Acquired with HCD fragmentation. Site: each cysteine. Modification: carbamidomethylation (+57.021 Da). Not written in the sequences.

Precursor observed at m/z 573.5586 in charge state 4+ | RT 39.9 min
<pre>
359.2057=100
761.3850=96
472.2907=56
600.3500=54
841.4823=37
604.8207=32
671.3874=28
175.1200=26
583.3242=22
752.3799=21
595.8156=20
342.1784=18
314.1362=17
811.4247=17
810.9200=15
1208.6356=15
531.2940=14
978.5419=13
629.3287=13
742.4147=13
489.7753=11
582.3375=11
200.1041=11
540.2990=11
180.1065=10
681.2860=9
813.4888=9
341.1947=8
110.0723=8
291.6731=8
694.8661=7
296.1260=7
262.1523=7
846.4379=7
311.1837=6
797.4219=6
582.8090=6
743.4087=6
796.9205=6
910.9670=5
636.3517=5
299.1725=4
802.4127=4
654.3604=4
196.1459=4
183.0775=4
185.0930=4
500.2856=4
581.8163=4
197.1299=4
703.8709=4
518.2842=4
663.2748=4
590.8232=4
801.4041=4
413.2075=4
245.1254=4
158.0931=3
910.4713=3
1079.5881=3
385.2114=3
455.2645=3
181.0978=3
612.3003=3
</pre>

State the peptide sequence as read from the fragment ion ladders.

Since the precursor at m/z 573.5586 has charge 4+, its neutral mass is 2290.205 Da.

y series | from C-terminus | start H2O + H+ (19.018):
y1 175.1200: +156.1022 = R
y2 262.1523: +87.0323 = S
y3 359.2057: +97.0534 = P
y4 472.2907: +113.0850 = L/I
y5 600.3500: +128.0593 = Q
y6 671.3874: +71.0374 = A
The last y ion falls 1619.83 short of MH+, which corresponds to a stretch of undetermined residues

Series: b; read from: N-terminus; start: a proton (1.007):
b 500.2856: +499.2783 = a stretch of undetermined residues
b 629.3287: +129.0431 = E
b 742.4147: +113.0860 = L/I
b 841.4823: +99.0676 = V
b 978.5419: +137.0596 = H
b 1079.5881: +101.0462 = T
b 1208.6356: +129.0475 = E

The complement of y 671.3874 lies 412.20 from b 1208.6356: a stretch of undetermined residues

Sequence with mass gaps: [499.2783 Da]ELVHTE[412.20 Da]AQLPSR. Any L could be I.

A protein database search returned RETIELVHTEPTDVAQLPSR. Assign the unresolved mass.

RETI weighs 499.275, for the gap of 499.2783.
PTDV weighs 412.196, for the gap of 412.20.
Calculated mass 2290.192 Da; observed 2290.205 Da.

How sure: 99%
Marked peaks:
m/z 359.2057: y3
m/z 761.3850: b13^2
m/z 472.2907: y4
m/z 600.3500: y5
m/z 841.4823: b7
m/z 604.8207: b10^2
m/z 671.3874: y6
m/z 175.1200: y1
m/z 583.3242: y5-NH3
m/z 752.3799: b13-H2O^2
m/z 595.8156: b10-H2O^2
m/z 342.1784: y3-NH3
m/z 314.1362: PTD internal
m/z 811.4247: b14^2 iso1
m/z 810.9200: b14^2
m/z 1208.6356: b10
m/z 531.2940: b9-H2O^2
m/z 978.5419: b8
m/z 629.3287: b5
m/z 742.4147: b6
m/z 489.7753: b8^2
m/z 582.3375: y5-H2O
m/z 200.1041: AQ internal
m/z 540.2990: b9^2
m/z 180.1065: y3^2
m/z 813.4888: a7
m/z 341.1947: y3-H2O
m/z 110.0723: immonium H
m/z 291.6731: y5-H2O^2
m/z 694.8661: b12-H2O^2
m/z 296.1260: PTD-H2O internal
m/z 262.1523: y2
m/z 846.4379: b15^2
m/z 910.9670: b16^2 iso1
m/z 299.1725: VAQ internal
m/z 802.4127: b14-NH3^2
m/z 654.3604: y6-NH3
m/z 185.0930: PS internal
m/z 500.2856: b4
m/z 703.8709: b12^2
m/z 413.2075: PTDV internal
m/z 245.1254: y2-NH3
m/z 158.0931: y1-NH3
m/z 910.4713: b16^2
m/z 1079.5881: b9
m/z 455.2645: y4-NH3
m/z 612.3003: b5-NH3